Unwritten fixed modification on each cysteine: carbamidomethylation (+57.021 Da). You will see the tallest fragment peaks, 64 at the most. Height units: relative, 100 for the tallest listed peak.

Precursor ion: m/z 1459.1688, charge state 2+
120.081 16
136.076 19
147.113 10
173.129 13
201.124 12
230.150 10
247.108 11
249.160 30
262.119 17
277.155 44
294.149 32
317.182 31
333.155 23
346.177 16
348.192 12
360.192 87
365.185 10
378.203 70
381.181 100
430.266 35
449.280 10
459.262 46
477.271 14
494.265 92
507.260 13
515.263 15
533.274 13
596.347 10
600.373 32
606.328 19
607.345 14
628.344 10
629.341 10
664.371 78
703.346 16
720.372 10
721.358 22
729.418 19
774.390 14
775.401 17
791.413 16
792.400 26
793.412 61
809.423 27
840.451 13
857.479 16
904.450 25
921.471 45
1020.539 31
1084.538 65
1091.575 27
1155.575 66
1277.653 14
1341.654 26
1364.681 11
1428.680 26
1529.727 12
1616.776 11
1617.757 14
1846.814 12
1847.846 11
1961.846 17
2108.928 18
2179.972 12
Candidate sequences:
#1 LYTVFNAFDDDSTSWAYQEGILSM(+15.99)K, 0.99
Molecular formula: C132H189N29O44S
Calculated monoisotopic mass: 2916.3164 Da
Mass error: +2.3 ppm
Matched intensity: 89%
Cleavages seen: 21 of 24
From protein: Raftlin-2 (RFTN2, Q52LD8)
Residues: 245-269
Observed mass: 2916.323 Da
Peaks accounted for: 120.081 is Imm-F | 136.076 is Imm-Y | 147.113 is y1+ | 173.129 is int TV-CO | 201.124 is int TV | 230.150 is y2-CH4SO+ | 249.160 is a2+ | 262.119 is int FN | 277.155 is b2+ | 294.149 is y2+ | 317.182 is y3-CH4SO+ | 333.155 is int FNA | 348.192 is int TVF | 360.192 is b3-H2O+ | 378.203 is b3+ | 381.181 is y3+ | 430.266 is y4-CH4SO+ | 449.280 is a4+ | 459.262 is b4-H2O+ | 477.271 is b4+ | 494.265 is y4+ | 600.373 is y6-CH4SO+ | 606.328 is b5-H2O+ | 607.345 is y5+ | 664.371 is y6+ | 720.372 is b6-H2O+ | 721.358 is b6-NH3+ | 729.418 is y7-CH4SO+ | 775.401 is y7-H2O+ | 791.413 is b7-H2O+ | 792.400 is b7-NH3+ | 793.412 is y7+ | 809.423 is b7+ | 857.479 is y8-CH4SO+ | 904.450 is y8-NH3+ | 921.471 is y8+ | 1020.539 is y9-CH4SO+ | 1084.538 is y9+ | 1091.575 is y10-CH4SO+ | 1155.575 is y10+ | 1277.653 is y11-CH4SO+ | 1341.654 is y11+ | 1364.681 is y12-CH4SO+ | 1428.680 is y12+ | 1529.727 is y13+ | 1616.776 is y14+ | 1846.814 is y16+ | 1961.846 is y17+ | 2108.928 is y18+ | 2179.972 is y19+

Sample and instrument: Source organism: Homo sapiens. Proteins were cut into peptides with trypsin. For these spectra the fragmentation method was HCD.